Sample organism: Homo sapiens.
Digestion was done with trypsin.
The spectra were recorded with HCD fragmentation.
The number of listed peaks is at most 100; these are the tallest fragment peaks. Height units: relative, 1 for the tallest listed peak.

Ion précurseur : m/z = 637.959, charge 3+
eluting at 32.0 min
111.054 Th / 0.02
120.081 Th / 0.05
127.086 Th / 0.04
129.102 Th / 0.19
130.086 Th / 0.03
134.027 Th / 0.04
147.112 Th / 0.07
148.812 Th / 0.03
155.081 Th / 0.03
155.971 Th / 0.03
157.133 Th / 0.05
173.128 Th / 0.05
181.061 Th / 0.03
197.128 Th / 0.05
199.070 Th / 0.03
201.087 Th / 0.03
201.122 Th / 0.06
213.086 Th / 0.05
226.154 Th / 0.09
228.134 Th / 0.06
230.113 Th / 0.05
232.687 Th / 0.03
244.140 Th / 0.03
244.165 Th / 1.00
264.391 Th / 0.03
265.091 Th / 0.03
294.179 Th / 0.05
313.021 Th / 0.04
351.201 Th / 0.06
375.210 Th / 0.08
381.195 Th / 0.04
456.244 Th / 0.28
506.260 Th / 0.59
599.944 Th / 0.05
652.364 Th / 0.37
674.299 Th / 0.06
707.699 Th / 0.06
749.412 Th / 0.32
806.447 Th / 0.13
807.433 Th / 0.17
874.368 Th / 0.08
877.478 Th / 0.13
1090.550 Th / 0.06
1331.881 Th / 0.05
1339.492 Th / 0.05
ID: VTDTQEAEC[Carbamidomethyl]AGPPVPDPK with an M+1 precursor
Conf.: moderate, 65%
Also possible: VTDTQ[Deamidated]EAEC[Carbamidomethyl]AGPPVPDPK (very low, 25%)
A deamidated peptide is hard to tell from a heavier isotope of the unmodified one.
Source protein: Tetratricopeptide repeat protein 1 (TTC1, Q99614)
Residues: 20-37
Marked peaks (best match): int. GP-CO 127.086; y1-H2O 129.102; y1-NH3 130.086; y1 147.112; int. GP 155.081; a2 173.128; int. PV 197.128; int. EA 201.087; b2 201.122; int. PD 213.086; y2-H2O 226.154; int. TQ 230.113; y2 244.165; int. PPV 294.179; int. GPPV 351.201; y7²⁺ 375.210; y4 456.244; int. PPVPD 506.260; y6 652.364; b6 674.299; y7 749.412; y8 806.447; b8 874.368; y9 877.478